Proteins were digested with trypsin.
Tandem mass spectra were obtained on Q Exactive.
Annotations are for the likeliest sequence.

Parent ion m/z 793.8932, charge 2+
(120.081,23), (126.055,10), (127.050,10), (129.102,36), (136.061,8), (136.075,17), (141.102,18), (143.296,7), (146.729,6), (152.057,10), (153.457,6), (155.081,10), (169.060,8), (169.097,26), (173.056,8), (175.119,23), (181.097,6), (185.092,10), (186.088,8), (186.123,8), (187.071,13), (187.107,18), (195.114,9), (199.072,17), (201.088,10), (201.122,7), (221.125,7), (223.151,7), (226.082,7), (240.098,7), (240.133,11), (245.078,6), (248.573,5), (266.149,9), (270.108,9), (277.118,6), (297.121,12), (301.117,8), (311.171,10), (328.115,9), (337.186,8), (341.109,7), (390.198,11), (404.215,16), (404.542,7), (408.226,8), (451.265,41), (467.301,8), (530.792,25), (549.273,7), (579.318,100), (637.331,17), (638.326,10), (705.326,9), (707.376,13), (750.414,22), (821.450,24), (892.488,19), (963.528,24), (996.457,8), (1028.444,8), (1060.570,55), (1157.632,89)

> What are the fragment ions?
136.075 = immonium Y, 141.102 = internal-AP-CO, 169.060 = internal-EG-H2O, 169.097 = internal-AP, 173.056 = b2, 175.119 = y1, 187.071 = internal-EG, 195.114 = internal-PP, 240.133 = internal-PAA, 245.078 = internal-DE, 266.149 = internal-APP, 311.171 = internal-PAAA, 337.186 = internal-APPA, 341.109 = b4-H2O, 408.226 = internal-PPAAA, 451.265 = y3, 530.792 = y10++, 579.318 = y11++, 637.331 = y5, 750.414 = y6, 821.450 = y7, 892.488 = y8, 963.528 = y9, 1060.570 = y10, 1157.632 = y11

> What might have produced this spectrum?
- GDEGAPPAAALADIYR	0.99